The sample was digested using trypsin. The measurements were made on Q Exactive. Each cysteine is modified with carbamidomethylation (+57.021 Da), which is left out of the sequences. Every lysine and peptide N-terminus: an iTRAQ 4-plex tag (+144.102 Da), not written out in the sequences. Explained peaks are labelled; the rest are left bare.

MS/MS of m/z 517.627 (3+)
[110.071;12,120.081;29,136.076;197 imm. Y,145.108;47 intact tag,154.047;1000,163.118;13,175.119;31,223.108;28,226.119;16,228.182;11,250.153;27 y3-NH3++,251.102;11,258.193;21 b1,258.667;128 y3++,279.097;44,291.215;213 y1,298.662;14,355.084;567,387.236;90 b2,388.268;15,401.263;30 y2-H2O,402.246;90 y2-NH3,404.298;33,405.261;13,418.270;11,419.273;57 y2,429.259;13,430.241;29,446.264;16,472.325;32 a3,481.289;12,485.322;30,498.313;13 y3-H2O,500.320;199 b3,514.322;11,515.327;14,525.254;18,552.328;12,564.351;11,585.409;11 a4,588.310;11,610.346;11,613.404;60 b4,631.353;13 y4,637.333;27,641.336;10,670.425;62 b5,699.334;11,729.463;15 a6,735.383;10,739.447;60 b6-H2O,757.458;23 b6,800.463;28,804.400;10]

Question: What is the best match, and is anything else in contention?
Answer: IELLGSYDPQK
Probability: 99%